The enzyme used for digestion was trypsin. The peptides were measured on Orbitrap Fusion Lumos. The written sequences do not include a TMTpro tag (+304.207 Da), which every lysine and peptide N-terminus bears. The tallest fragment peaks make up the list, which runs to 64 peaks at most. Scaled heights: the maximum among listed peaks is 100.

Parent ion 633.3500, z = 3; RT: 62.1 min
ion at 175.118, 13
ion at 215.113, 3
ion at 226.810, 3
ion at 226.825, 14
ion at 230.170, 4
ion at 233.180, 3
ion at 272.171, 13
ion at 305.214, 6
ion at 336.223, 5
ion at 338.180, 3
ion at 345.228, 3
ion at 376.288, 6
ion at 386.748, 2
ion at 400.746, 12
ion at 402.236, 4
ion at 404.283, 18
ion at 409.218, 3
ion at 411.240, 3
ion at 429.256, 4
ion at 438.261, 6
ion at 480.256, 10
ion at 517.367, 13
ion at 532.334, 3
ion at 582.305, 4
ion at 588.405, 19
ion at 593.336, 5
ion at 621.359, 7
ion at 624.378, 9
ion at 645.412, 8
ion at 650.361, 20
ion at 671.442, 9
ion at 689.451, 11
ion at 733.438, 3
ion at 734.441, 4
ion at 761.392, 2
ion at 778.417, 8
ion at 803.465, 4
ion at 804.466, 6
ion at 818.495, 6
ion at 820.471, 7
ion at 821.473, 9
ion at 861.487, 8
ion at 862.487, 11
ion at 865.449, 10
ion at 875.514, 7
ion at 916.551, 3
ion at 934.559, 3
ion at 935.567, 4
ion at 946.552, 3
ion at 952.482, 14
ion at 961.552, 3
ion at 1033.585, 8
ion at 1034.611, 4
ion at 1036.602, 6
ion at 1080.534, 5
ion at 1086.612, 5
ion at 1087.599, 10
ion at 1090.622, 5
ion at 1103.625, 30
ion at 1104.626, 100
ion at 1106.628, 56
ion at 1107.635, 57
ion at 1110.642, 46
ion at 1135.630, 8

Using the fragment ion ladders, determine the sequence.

Charge 3+ and m/z 633.3500 put the neutral mass of the precursor at 1897.028 Da.

In the y series, reading runs from the C-terminus and begins at water plus a proton (19.018):
y1 175.118: +156.100 = R
y2 338.180: +163.062 = Y
y3 409.218: +71.038 = A
y4 480.256: +71.038 = A
y5 593.336: +113.080 = L/I
y6 650.361: +57.025 = G
y7 778.417: +128.056 = Q
y8 865.449: +87.032 = S
y9 952.482: +87.033 = S
y? 1080.534: +128.052 = a gap that could be Q, or A + G
Difference between MH+ and the last y ion: 817.50 = an unresolved gap

Stepping through the b ions from the N-terminus, beginning from a proton (1.007):
b1 404.283: +403.276 = V with the terminal +304.21
b2 517.367: +113.084 = L/I
b3 588.405: +71.038 = A
b4 689.451: +101.046 = T
b5 818.495: +129.044 = E
b6 875.514: +57.019 = G
b7 946.552: +71.038 = A
b8 1033.585: +87.033 = S

Peptide matched to the spectrum: VLATEGASSQGLAAYR, computed mass 1897.023 Da. Telling L from I takes more than these masses.

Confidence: confident
Fragment assignments: 650.361 y6 | 588.405 b3 | 404.283 b1 | 952.482 y9 | 175.118 y1 | 517.367 b2 | 689.451 b4 | 480.256 y4 | 865.449 y8 | 671.442 b4-H2O | 778.417 y7 | 1033.585 b8 | 875.514 b6 | 818.495 b5 | 376.288 a1 | 305.214 intact tag | 593.336 y5 | 1080.534 y11 | 409.218 y3 | 946.552 b7 | 338.180 y2 | 761.392 y7-NH3